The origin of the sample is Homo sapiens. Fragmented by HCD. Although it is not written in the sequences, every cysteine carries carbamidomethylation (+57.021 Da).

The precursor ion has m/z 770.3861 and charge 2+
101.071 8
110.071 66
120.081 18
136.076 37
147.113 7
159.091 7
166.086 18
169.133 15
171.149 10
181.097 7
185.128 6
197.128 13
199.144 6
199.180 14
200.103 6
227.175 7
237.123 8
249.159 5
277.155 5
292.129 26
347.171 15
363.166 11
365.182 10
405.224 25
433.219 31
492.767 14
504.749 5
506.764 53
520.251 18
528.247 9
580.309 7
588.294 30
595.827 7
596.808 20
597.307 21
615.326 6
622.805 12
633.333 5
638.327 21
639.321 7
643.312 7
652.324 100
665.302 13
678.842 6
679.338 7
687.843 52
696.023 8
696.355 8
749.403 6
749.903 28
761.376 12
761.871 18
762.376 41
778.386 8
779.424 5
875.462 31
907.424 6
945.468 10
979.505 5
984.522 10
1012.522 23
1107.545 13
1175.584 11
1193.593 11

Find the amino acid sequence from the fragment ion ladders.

Neutral mass 1538.758 Da (precursor m/z 770.3861, 2+).

Start at 19.018 (water plus a proton) and follow the y series from the C-terminus:
y1 166.086: +147.068 = F
y2 237.123: +71.037 = A
y3 365.182: +128.059 = Q
y4 528.247: +163.065 = Y
y5 665.302: +137.055 = H
y6 778.386: +113.084 = L/I
y7 907.424: +129.038 = E
y9 1107.545: +200.121 = a gap that could be L/I + S, or T + V
Last y -> MH+ (whole peptide): 432.22 = a gap (residues unknown)

From the N-terminus, the b series, with one proton (1.007) as its origin:
b 433.219: +432.212 = a gap (residues unknown)
b 520.251: +87.032 = S
b 633.333: +113.082 = L/I
b 762.376: +129.043 = E
b 875.462: +113.086 = L/I
b 1012.522: +137.060 = H
b 1175.584: +163.062 = Y
From: last b ion; to: whole peptide (MH+ - H2O); difference: 346.17 = a gap (residues unknown)

That gives [gap 432.212]SLELHYQAF; these steps do not settle the rest. Mass does not tell L from I, so L stands for either.

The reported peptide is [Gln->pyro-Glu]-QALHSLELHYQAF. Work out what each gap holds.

432.212: [Gln->pyro-Glu]-QALH, 432.212 by calculation
The peptide's calculated mass is 1538.752 Da.

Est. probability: 99%
What each peak is:
101.07,Q immonium
110.07,H immonium
120.08,F immonium
136.08,Y immonium
166.09,y1
185.13,internal AL
200.10,internal QA
237.12,y2
292.13,internal YQ
347.17,y3-H2O
363.17,internal YQA
365.18,y3
405.22,a4
433.22,b4
506.76,b9++
520.25,b5
528.25,y4
588.29,b10++
615.33,b6-H2O
622.81,y10++
633.33,b6
652.32,b11++
665.30,y5
678.84,b12-H2O++
679.34,b12-H2O++ isotope
687.84,b12++
761.38,precursor-H2O++
761.87,precursor-NH3++
762.38,b7
778.39,y6
875.46,b8
907.42,y7
984.52,a9
1012.52,b9
1107.55,y9
1175.58,b10